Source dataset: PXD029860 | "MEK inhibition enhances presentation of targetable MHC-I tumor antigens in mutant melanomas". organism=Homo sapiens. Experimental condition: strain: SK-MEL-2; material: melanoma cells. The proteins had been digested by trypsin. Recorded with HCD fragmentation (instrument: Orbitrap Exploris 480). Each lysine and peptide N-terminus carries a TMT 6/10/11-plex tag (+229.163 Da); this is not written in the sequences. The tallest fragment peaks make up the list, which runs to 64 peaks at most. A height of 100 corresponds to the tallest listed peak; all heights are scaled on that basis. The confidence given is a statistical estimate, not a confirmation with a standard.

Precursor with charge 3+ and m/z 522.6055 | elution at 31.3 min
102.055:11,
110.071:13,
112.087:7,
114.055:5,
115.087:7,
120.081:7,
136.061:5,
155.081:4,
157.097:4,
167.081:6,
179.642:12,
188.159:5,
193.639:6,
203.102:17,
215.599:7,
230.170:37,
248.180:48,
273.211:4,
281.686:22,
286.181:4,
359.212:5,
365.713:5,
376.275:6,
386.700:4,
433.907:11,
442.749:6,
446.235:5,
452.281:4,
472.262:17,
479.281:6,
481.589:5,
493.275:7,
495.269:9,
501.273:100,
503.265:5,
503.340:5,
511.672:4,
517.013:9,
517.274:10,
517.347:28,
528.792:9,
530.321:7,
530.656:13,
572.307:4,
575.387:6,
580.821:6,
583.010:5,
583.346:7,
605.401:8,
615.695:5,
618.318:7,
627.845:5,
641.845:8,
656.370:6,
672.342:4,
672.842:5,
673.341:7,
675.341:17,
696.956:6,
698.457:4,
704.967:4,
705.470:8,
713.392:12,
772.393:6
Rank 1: RM[Oxidation]FGGPGTASRPS
P(correct): 0.80
Precursor neutral mass: 1564.795 Da
Labelled peaks:
* 203.102 = y2
* 446.235 = y4
* 517.274 = y5
* 618.318 = y6
* 675.341 = y7
* 772.393 = y8
* 386.700 = y8^2
* 193.639 = b1^2
* 501.273 = prec-64^3
* 112.087 = imm(R-17)
* 120.081 = imm(F)
* 230.170 = whole tag